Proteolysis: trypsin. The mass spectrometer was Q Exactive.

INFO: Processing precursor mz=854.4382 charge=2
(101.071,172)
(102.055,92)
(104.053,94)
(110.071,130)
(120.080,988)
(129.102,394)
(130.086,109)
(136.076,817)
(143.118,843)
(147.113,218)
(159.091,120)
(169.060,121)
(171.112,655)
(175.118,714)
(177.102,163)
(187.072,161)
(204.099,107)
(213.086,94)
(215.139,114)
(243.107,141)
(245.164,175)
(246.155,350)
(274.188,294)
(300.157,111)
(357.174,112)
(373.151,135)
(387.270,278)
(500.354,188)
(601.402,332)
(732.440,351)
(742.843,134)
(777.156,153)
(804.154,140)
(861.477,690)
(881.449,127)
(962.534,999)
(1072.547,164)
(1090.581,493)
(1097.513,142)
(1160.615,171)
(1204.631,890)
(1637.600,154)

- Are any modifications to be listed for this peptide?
  Modifications to report: none.

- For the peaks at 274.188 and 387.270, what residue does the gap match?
  Observed 113.082, residue mass 113.084, matched to leucine or isoleucine (L/I).

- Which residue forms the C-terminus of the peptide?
  It is arginine (R).

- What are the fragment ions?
  175.118 y1 +R; 274.188 y2 +V; 387.270 y3 +L; 500.354 y4 +L; 601.402 y5 +T; 732.440 y6 +M; 861.477 y7 +E; 962.534 y8 +T; 1090.581 y9 +Q; 1204.631 y10 +N; 171.112 b2 +GL; 300.157 b3 +E; 357.174 b4 +G; 143.118 a2; 169.060 internal EG-H2O; 187.072 internal EG; 215.139 internal TL; 243.107 internal NQ; 101.071 immonium Q; 102.055 immonium E; 104.053 immonium M; 120.080 immonium F

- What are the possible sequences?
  {"GLEGFNQTEMTLLVR": "very strong"}

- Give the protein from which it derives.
  HD domain-containing protein (HMPREF9195_01447, A0AA87TES1, Treponema medium), residues 191 to 205.

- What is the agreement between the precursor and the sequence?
  Theory gives m/z 854.4404; the error is then -2.5 ppm.